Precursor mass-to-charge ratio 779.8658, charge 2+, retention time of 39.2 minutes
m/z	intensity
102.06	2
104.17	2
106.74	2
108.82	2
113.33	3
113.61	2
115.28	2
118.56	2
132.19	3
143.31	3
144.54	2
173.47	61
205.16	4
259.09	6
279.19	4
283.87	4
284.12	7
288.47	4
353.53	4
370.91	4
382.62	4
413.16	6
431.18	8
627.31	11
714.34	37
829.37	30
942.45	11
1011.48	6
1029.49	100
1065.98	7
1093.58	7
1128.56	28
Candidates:
1. ATEEVSLDSPEREP | good
Mods: none
Elemental formula: C64H103N17O28
Error: +0.8 ppm
Intensity explained: 39%
Cleavages seen: 5 of 13
Source protein: Sorting nexin-2 (SNX2, O60749)
Residues: 77-90
Order not shown by the fragments: A1-E4, V5-S6, P10-P14
Annotated peaks: {"627.31": "y5", "714.34": "y6", "829.37": "y7", "942.45": "y8", "1128.56": "y10", "431.18": "b4", "284.12": "b3-H2O", "413.16": "b4-H2O", "259.09": "int(EE)", "102.06": "immonium E"}

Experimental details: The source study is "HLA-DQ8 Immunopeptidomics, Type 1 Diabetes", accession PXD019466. Species sampled: Homo sapiens. The analysis was done without digesting the sample with a protease. Which instrument? Orbitrap Fusion.